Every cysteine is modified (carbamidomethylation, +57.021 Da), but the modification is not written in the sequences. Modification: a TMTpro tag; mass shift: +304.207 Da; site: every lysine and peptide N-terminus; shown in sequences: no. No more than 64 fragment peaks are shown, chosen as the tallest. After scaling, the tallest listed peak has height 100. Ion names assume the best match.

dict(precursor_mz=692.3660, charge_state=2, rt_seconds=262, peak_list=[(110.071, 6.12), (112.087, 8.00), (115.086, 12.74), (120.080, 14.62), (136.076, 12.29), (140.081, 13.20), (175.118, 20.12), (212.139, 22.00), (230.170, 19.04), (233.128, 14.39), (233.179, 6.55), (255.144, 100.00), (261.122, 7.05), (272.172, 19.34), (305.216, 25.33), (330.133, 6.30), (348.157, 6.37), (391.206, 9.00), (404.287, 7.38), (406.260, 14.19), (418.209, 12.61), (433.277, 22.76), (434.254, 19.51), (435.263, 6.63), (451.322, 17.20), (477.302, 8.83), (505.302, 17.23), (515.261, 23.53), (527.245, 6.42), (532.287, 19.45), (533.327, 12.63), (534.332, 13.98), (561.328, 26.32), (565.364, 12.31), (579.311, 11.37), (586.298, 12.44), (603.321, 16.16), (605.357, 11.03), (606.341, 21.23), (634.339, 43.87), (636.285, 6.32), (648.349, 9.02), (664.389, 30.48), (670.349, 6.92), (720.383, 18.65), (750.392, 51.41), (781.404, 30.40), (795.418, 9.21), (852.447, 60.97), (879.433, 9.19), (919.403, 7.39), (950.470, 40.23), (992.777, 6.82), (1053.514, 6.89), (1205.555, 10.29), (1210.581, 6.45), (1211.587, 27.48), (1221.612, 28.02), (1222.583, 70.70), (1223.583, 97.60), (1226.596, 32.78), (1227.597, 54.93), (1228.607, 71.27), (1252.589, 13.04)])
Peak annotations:
175.12: y_1
272.17: y_2
532.29: y_4
603.32: y_5
750.39: y_6
879.43: y_7
950.47: y_8
434.25: b_1
505.30: b_2
634.34: b_3
781.40: b_4
852.45: b_5
255.14: y_2-NH3
418.21: y_3-NH3
515.26: y_4-NH3
586.30: y_5-NH3
406.26: a_1
477.30: a_2
606.34: a_3
233.13: internal PY-CO
261.12: internal PY
348.16: internal AEF
112.09: imm. R-NH3
120.08: imm. F
136.08: imm. Y
305.22: cleaved tag
Assignment: EAEFAPYPR (0.99)
Chemical formula: C58[13C]7H95N13[15N]2O18
Calculated monoisotopic mass: 1382.7155 Da
Bond coverage: 7 of 8
Protein match: Amyloid-beta A4 precursor protein-binding family A member 1 (APBA1, Q02410)
Protein positions: 252-260
Taxon: Homo sapiens

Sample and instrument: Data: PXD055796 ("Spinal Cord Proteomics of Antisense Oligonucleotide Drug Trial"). In terms of species, the sample is from Homo sapiens. The proteins underwent trypsin digestion. Instrument: Orbitrap Astral, HCD.